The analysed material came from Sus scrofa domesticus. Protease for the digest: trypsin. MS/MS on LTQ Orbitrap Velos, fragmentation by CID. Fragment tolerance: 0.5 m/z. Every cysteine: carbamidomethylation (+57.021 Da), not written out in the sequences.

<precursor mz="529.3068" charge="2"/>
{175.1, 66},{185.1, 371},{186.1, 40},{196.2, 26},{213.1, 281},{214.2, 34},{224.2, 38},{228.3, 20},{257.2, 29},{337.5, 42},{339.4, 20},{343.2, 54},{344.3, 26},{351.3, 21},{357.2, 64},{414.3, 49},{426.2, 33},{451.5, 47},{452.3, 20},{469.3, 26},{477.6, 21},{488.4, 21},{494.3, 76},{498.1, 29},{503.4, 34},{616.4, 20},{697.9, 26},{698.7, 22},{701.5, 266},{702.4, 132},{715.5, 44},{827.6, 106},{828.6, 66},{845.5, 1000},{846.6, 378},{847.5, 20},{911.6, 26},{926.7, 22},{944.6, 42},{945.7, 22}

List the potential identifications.
IVGSPNFPVK 99%

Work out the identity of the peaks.
y3 at 343.2, y6 at 701.5, y6++ at 351.3, y8 at 845.5, y9 at 944.6, b2 at 213.1, b4 at 357.2, b7 at 715.5, b9 at 911.6, y2-H2O at 228.3, y8-H2O at 827.6, y9-H2O at 926.7, b4-H2O at 339.4, a2 at 185.1, y6 isotope at 702.4, y8 isotope at 846.6, y9 isotope at 945.7

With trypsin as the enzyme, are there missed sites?
Count: 0.